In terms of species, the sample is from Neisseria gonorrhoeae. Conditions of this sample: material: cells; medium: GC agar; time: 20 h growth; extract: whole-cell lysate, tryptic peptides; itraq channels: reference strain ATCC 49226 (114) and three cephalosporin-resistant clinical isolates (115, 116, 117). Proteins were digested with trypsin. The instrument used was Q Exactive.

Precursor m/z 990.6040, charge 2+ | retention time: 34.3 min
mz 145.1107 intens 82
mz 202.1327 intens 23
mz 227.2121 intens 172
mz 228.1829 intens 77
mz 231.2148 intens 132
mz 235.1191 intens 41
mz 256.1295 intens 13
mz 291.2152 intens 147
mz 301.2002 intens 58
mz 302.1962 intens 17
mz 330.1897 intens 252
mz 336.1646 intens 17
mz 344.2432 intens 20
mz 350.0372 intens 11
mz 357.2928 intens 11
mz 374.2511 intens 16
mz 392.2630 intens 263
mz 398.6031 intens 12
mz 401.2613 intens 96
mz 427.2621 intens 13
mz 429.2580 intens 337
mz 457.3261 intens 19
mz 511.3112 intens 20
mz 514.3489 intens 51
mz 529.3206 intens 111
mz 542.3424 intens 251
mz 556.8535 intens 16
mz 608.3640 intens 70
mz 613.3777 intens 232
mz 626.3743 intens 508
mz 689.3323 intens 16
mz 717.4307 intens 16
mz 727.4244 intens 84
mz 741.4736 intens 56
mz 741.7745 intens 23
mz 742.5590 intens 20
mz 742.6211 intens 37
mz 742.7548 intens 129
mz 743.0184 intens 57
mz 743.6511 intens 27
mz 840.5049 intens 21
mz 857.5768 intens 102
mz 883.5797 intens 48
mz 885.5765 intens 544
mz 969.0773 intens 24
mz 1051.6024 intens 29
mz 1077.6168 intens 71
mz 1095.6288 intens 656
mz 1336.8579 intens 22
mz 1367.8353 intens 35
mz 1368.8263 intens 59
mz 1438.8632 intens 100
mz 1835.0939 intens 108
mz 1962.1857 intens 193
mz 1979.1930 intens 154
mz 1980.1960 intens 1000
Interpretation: (itraq4)-GQVLAK(itraq4)PGTITPHTK(itraq4) (0.99)
Mods: an iTRAQ 4-plex tag on the N-terminus, an iTRAQ 4-plex tag on K6 and an iTRAQ 4-plex tag on K15; Elemental formula: C81[13C]9H154N23[15N]3O23; Backbone bonds with an ion: 12 of 14; Species: Neisseria gonorrhoeae; Residues whose order the peaks leave open: P7-T9
Peak labels:
1980.1960 → p
1095.6288 → y9
885.5765 → b6
626.3743 → y4
429.2580 → b3
392.2630 → y2
330.1897 → b2
542.3424 → b4
613.3777 → b5
291.2152 → y1
529.3206 → y3
857.5768 → a6
1438.8632 → y11
401.2613 → a3
727.4244 → y5
145.1107 → tag ion
1077.6168 → y9-H2O
608.3640 → y4-H2O
514.3489 → a4
235.1191 → internal PH
1367.8353 → y10
202.1327 → b1
840.5049 → y6
511.3112 → y3-H2O
344.2432 → internal AK(itraq4)
457.3261 → internal LAK(itraq4)
302.1962 → a2
336.1646 → internal TPH
374.2511 → y2-H2O
256.1295 → internal PGT